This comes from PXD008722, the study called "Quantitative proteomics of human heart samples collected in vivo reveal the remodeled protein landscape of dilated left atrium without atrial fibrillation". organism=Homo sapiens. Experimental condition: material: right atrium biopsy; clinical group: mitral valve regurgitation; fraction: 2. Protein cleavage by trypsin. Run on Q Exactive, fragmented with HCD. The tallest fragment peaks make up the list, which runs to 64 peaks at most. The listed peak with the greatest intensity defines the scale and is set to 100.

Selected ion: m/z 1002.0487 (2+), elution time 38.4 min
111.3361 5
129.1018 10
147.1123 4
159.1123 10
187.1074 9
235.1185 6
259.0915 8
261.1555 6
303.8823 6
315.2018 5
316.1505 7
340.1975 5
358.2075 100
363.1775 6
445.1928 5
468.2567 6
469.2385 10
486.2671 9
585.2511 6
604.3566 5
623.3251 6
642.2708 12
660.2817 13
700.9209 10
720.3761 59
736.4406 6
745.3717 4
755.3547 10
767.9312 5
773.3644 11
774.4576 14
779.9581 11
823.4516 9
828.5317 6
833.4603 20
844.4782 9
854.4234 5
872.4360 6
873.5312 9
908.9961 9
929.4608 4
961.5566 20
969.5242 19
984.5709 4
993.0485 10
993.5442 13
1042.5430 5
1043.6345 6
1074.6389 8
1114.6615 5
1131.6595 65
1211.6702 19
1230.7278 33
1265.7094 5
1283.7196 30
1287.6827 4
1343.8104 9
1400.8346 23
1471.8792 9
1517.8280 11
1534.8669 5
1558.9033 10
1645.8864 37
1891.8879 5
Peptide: SVEESAGLVGLKLPHQPGGK
Match confidence: 0.99
Chemical formula: C88H147N25O28
Calculated monoisotopic mass: 2002.0847 Da
Bond coverage: 17 of 19
Protein match: Protein FMC1 homolog (FMC1, Q96HJ9)
Organism: Homo sapiens
Assignments: {"y(1)": 147.11, "y(3)": 261.16, "y(4)": 358.21, "y(5)": 486.27, "y(6)": 623.33, "y(7)": 720.38, "y(8)": 833.46, "y(9)": 961.56, "y(10)": 1074.64, "y(11)": 1131.66, "y(12)": 1230.73, "y(13)": 1343.81, "y(14)": 1400.83, "y(14)²⁺": 700.92, "y(15)": 1471.88, "y(15)²⁺": 736.44, "y(16)": 1558.90, "y(16)²⁺": 779.96, "y(17)²⁺": 844.48, "y(18)²⁺": 909.00, "b(2)": 187.11, "b(3)": 316.15, "b(4)": 445.19, "b(7)": 660.28, "b(8)": 773.36, "b(9)": 872.44, "b(10)": 929.46, "b(11)": 1042.54, "b(13)": 1283.72, "b(15)": 1517.83, "b(16)": 1645.89, "b(16)²⁺": 823.45, "y(1)-H2O": 129.10, "y(4)-H2O": 340.20, "y(5)-NH3": 469.24, "b(6)-H2O": 585.25, "b(7)-H2O": 642.27, "b(8)-H2O": 755.35, "b(9)-H2O": 854.42, "b(13)-H2O": 1265.71, "a(2)": 159.11, "a(8)": 745.37, "prec-H2O²⁺": 993.05, "prec-NH3²⁺": 993.54, "internal PH": 235.12, "internal EE": 259.09, "internal PHQ": 363.18}